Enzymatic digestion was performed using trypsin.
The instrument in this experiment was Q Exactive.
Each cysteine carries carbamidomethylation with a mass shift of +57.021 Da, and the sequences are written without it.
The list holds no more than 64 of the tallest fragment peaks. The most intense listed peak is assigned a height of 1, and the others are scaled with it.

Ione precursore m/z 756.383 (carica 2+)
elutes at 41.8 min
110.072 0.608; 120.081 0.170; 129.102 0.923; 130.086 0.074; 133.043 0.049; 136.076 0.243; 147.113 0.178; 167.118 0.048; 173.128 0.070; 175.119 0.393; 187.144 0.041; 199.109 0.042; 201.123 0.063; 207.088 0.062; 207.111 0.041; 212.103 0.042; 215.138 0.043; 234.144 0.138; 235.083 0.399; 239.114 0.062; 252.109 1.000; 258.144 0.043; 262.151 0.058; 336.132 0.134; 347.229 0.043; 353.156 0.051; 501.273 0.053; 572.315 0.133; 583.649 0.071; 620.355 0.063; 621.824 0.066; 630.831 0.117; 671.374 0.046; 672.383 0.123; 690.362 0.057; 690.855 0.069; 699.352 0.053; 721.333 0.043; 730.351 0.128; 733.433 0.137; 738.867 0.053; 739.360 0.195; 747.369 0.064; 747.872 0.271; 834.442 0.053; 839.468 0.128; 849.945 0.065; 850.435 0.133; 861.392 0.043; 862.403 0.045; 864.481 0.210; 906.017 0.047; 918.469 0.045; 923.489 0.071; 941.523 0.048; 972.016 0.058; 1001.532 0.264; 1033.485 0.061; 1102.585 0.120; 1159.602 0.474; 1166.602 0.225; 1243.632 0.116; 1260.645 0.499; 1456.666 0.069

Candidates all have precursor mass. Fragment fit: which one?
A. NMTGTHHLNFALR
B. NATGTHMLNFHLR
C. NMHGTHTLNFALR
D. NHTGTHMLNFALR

D fits best. Matched ions (b and y): 4 for A, 2 for B, 4 for C and 13 for D.

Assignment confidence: near certain, 99%
Ion assignments: 110.07 immonium H, 120.08 immonium F, 175.12 y1+, 235.08 b2-NH3+, 239.11 internal-HT, 252.11 b2+, 336.13 b3-NH3+, 353.16 b3+, 501.27 y8++, 620.36 y5+, 621.82 y11-H2O++, 630.83 y11++, 690.36 y12-H2O++, 690.86 y12-NH3++, 699.35 y12++, 733.43 y6+, 747.37 prec-H2O++, 747.87 prec-NH3++, 864.48 y7+, 1001.53 y8+, 1102.59 y9+, 1159.60 y10+, 1243.63 y11-NH3+, 1260.65 y11+